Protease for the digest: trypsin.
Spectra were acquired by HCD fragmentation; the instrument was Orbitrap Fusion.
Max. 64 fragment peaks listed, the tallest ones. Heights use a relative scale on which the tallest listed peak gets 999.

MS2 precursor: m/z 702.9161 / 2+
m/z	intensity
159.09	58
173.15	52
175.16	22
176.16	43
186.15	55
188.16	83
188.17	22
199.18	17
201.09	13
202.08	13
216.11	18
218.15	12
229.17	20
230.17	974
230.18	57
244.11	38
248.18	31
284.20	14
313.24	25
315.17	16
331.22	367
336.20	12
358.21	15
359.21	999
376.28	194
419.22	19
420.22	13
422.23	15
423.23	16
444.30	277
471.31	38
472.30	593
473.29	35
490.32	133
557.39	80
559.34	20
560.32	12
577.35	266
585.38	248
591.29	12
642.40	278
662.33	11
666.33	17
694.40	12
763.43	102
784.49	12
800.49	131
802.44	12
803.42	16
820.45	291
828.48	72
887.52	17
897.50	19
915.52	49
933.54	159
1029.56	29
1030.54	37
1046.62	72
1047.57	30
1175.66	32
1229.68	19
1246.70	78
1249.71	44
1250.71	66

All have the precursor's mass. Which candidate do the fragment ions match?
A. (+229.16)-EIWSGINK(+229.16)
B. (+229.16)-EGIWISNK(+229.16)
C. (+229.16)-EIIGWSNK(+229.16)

(+229.16)-EIIGWSNK(+229.16) (C). For the b and y ions, the match counts are 9 for A, 8 for B and 14 for C.

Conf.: 99%
Assignments: 159.09: W immonium, 202.08: int(SN), 216.11: int(GW-CO), 230.17: intact tag, 244.11: int(GW), 284.20: int(IIG), 331.22: a1, 359.21: b1, 376.28: y1, 444.30: a2, 472.30: b2, 473.29: y2-NH3, 490.32: y2, 557.39: a3, 559.34: y3-H2O, 560.32: y3-NH3, 577.35: y3, 585.38: b3, 642.40: b4, 694.40: p-NH3(2+), 763.43: y4, 800.49: a5, 802.44: y5-H2O, 803.42: y5-NH3, 820.45: y5, 828.48: b5, 887.52: a6, 897.50: b6-H2O, 915.52: b6, 933.54: y6, 1029.56: b7, 1046.62: y7